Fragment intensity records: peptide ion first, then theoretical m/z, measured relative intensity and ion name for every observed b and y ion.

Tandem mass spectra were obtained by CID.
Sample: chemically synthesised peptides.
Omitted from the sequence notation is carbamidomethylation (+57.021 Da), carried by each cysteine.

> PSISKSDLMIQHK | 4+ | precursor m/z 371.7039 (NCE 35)
142.589	2	y2(2+)
147.113	8	y1
185.092	10	b2
206.619	4	y3(2+)
219.456	2	y5(3+)
257.155	6	b5(2+)
263.161	8	y4(2+)
284.172	12	y2
295.493	2	y7(3+)
298.176	9	b3
300.671	3	b6(2+)
324.504	8	y8(3+)
328.681	100	y5(2+)
358.185	21	b7(2+)
367.202	1	y9(3+)
385.208	31	b4
396.213	9	y10(3+)
412.230	20	y3
414.727	27	b8(2+)
433.908	27	y11(3+)
442.737	28	y7(2+)
446.568	7	b12(3+)
462.919	49	y12(3+)
480.247	17	b9(2+)
486.253	27	y8(2+)
513.303	10	b5
525.314	32	y4
536.789	4	b10(2+)
550.300	3	y9(2+)
593.816	21	y10(2+)
600.335	2	b6
656.355	6	y5
715.362	2	b7
769.439	1	y6
828.446	3	b8

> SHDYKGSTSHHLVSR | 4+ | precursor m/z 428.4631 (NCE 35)
175.119	2	y1
225.098	12	b2
237.655	1	y4(2+)
262.151	2	y2
306.185	22	y5(2+)
316.145	2	b5(2+)
321.810	3	b9(3+)
340.125	29	b3
341.849	2	y9(3+)
361.219	22	y3
367.497	1	b10(3+)
374.714	3	y6(2+)
388.172	1	b7(2+)
403.555	10	y11(3+)
413.183	17	b11(3+)
418.230	2	y7(2+)
450.878	8	b12(3+)
457.909	100	y12(3+)
468.754	3	y8(2+)
474.303	16	y4
483.901	2	b13(3+)
496.251	32	y13(3+)
503.188	4	b4
512.270	6	y9(2+)
540.781	28	y10(2+)
541.938	25	y14(3+)
550.741	15	b10(2+)
604.828	3	y11(2+)
611.362	4	y5
619.271	8	b11(2+)
631.283	2	b5
876.385	2	b8

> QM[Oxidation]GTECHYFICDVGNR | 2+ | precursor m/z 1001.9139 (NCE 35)
346.183	11	y3
445.252	100	y4
512.187	26	b8(2+)
560.279	16	y5
585.721	11	b9(2+)
640.796	5	y10(2+)
642.263	16	b10(2+)
720.309	74	y6
722.278	11	b11(2+)
723.244	16	b6
785.332	11	y12(2+)
829.326	32	b13(2+)
833.393	37	y7
860.303	11	b7
864.367	21	y14(2+)
914.858	16	b15(2+)
937.885	63	y15(2+)
980.462	63	y8
1143.525	47	y9
1280.584	16	y10
1283.518	11	b10
1440.615	21	y11
1558.576	21	b12

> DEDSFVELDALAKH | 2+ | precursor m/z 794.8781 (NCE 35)
245.077	8	b2
284.172	5	y2
355.209	11	y3
360.104	11	b3
384.224	5	y7(2+)
447.136	11	b4
448.745	3	y8(2+)
468.293	8	y4
498.280	8	y9(2+)
539.330	34	y5
571.814	8	y10(2+)
594.204	16	b5
615.330	53	y11(2+)
654.357	34	y6
672.843	47	y12(2+)
693.273	24	b6
717.343	5	b13(2+)
737.365	42	y13(2+)
767.441	68	y7
822.315	16	b7
896.484	100	y8
935.399	16	b8
995.552	79	y9
1050.426	16	b9
1121.463	16	b10
1142.620	26	y10
1229.652	11	y11
1234.547	18	b11
1305.584	18	b12
1344.679	11	y12
1433.679	5	b13

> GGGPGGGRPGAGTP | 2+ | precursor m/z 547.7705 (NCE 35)
326.146	2	b5
383.167	3	b6
462.238	14	y11(2+)
490.749	100	y12(2+)
499.251	13	y6
596.290	16	b8
655.352	2	y7
712.374	5	y8
769.395	4	y9
821.401	4	b11
826.417	1	y10
878.423	2	b12
979.470	19	b13
980.491	8	y12

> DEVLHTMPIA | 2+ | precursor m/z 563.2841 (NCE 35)
203.139	1	y2
245.077	5	b2
300.192	53	y3
344.145	3	b3
413.692	1	b7(2+)
431.232	2	y4
441.249	3	y8(2+)
457.229	2	b4
462.218	95	b8(2+)
518.760	86	b9(2+)
532.280	3	y5
594.288	3	b5
669.339	4	y6
695.336	3	b6
782.423	8	y7
826.376	100	b7
881.491	7	y8
923.429	5	b8
1036.513	5	b9

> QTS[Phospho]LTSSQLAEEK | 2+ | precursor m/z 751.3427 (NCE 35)
230.114	3	b2
276.155	21	y2
359.193	2	y6(2+)
397.112	4	b3
405.198	35	y3
476.235	55	y4
496.748	9	y9(2+)
510.196	2	b4
553.290	2	y10(2+)
589.319	41	y5
611.244	5	b5
636.790	7	y11(2+)
687.313	10	y12(2+)
698.276	3	b6
717.378	28	y6
804.410	35	y7
891.442	87	y8
913.366	2	b8
992.490	100	y9
1026.450	4	b9
1097.487	3	b10
1105.573	10	y10
1226.530	3	b11
1272.572	12	y11
1355.573	3	b12

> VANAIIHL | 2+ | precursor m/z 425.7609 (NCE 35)
171.113	30	b2
269.161	10	y2
283.687	2	y5(2+)
285.156	11	b3
340.708	17	y6(2+)
356.193	22	b4
360.214	13	b7(2+)
376.227	3	y7(2+)
382.245	29	y3
469.277	15	b5
495.329	33	y4
566.366	22	y5
582.361	4	b6
680.409	100	y6
719.420	5	b7
751.446	12	y7

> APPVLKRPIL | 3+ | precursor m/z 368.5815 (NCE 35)
169.097	9	b2
468.324	100	y8(2+)
486.821	2	b9(2+)
516.850	36	y9(2+)

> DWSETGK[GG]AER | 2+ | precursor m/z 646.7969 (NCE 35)
302.114	15	b2
304.162	5	y2
375.199	29	y3
388.206	4	y6(2+)
389.146	7	b3
452.728	1	y7(2+)
459.701	5	b7(2+)
496.244	16	y8(2+)
518.188	4	b4
559.741	1	b9(2+)
589.283	100	y9(2+)
617.337	7	y4
619.236	11	b5
674.358	26	y5
676.257	2	b6
775.406	34	y6
904.448	16	y7
918.395	18	b7
989.432	4	b8
991.480	35	y8
1118.475	7	b9

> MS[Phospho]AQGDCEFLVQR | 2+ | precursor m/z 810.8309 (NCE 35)
299.046	3	b2
303.178	56	y2
370.083	3	b3
396.224	4	y6(2+)
402.246	89	y3
476.239	2	y7(2+)
498.142	15	b4
515.330	66	y4
533.753	4	y8(2+)
555.163	7	b5
562.264	6	y9(2+)
626.293	27	y10(2+)
661.812	18	y11(2+)
662.398	65	y5
670.190	32	b6
745.311	14	y12(2+)
791.441	37	y6
951.472	93	y7
959.263	7	b8
1066.499	27	y8
1106.332	5	b9
1123.520	100	y9
1219.416	8	b10
1251.579	11	y10
1318.484	15	b11
1322.616	8	y11
1446.543	8	b12